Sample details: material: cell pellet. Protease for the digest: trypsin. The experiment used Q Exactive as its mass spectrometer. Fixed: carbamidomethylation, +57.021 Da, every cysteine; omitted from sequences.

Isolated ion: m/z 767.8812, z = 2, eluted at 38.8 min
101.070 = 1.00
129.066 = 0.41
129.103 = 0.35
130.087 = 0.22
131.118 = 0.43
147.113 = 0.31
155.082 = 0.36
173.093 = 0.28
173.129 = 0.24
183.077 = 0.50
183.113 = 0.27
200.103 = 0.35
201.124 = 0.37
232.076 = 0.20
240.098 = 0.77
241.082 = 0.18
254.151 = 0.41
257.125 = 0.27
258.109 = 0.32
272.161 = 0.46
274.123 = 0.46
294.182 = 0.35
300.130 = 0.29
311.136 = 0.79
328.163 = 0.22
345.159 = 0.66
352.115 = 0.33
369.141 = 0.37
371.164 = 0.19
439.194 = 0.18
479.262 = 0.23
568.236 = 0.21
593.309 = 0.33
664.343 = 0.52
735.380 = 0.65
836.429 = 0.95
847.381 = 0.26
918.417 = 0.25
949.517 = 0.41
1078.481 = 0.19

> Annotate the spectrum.
147.113 y1 +K
294.182 y2 +F
479.262 y4 +NA
593.309 y5 +N
664.343 y6 +A
735.380 y7 +A
836.429 y8 +T
949.517 y9 +L
129.103 y1-18
130.087 y1-17
183.077 b2-18
311.136 b3-18
439.194 b4-18
568.236 b5-18
173.093 a2
257.125 internal-AAN
300.130 internal-ANN
328.163 internal-AQQ
101.070 Q immonium

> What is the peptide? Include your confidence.
EAQQELTAANNAFK
ID confidence: probable, 95%

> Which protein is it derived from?
Methyl-galactoside transport system permease (HMPREF9195_01201, A0AA87NM37, Treponema medium), residues 167 to 180.